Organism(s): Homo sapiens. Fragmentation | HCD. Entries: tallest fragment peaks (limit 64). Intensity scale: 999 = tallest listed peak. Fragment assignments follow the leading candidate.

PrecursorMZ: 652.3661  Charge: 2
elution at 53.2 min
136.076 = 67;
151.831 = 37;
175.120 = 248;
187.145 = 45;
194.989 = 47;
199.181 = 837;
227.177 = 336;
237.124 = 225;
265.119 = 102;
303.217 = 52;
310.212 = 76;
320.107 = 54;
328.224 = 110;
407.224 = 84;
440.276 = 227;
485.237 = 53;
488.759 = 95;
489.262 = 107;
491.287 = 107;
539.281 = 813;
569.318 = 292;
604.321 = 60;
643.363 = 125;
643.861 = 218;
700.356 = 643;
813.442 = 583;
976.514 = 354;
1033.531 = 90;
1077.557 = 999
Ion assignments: 136.076 imm(Y); 175.120 y1; 199.181 a2; 227.177 b2; 237.124 internal-TY-CO; 265.119 internal-TY; 303.217 y2; 310.212 b3-H2O; 328.224 b3; 407.224 y6^2+; 440.276 y3; 488.759 y7^2+; 489.262 y7^2+ isotope; 491.287 b4; 539.281 y8^2+; 569.318 y4; 643.363 p-H2O^2+; 643.861 p-NH3^2+; 700.356 y5; 813.442 y6; 976.514 y7; 1077.557 y8
Best candidate: LITYLMEHKR
Match confidence: 0.99
Molecular formula: C59H98N16O15S
Theoretical neutral mass: 1302.7118 Da
Share of listed intensity explained: 95%
Cleavages seen: 8 of 9
Observed mass: 1302.718 Da
Order not fixed by the main ion series: none